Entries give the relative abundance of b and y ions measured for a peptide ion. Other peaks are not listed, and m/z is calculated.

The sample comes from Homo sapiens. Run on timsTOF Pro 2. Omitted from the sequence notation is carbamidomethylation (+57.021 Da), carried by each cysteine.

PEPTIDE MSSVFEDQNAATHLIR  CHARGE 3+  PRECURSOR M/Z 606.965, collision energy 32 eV
288.203	69 <y2>
401.287	29 <y3>
405.180	21 <b4>
448.259	62 <y8^2>
538.346	57 <y4>
569.802	34 <y10^2>
634.323	10 <y11^2>
639.394	100 <y5>
707.857	27 <y12^2>
710.431	49 <y6>
781.468	10 <y7>
844.424	35 <y15^2>
895.511	10 <y8>
1023.569	47 <y9>
1138.596	11 <y10>
1267.639	10 <y11>

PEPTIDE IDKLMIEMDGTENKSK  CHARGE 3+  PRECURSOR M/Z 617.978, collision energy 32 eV
357.213	50 <b3>
357.715	27 <b6^2>
362.240	26 <y3>
382.201	23 <y7^2>
422.236	72 <b7^2>
439.714	91 <y8^2>
470.297	56 <b4>
476.283	14 <y4>
505.235	35 <y9^2>
569.756	23 <y10^2>
601.338	87 <b5>
605.325	65 <y5>
626.298	69 <y11^2>
691.818	40 <y12^2>
706.373	13 <y6>
714.422	10 <b6>
748.360	69 <y13^2>
763.394	100 <y7>
812.408	25 <y14^2>
843.464	11 <b7>
869.921	12 <y15^2>
878.421	24 <y8>
1009.462	21 <y9>
1138.505	42 <y10>
1251.589	10 <y11>
1382.629	25 <y12>

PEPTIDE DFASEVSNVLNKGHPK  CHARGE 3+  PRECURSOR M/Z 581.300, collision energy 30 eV
244.166	35 <y2>
438.246	51 <y4>
503.793	15 <y9^2>
547.309	30 <y10^2>
596.844	33 <y11^2>
649.283	27 <b6>
704.881	48 <y13^2>
740.399	100 <y14^2>
793.468	27 <y7>
1006.579	54 <y9>
1093.611	99 <y10>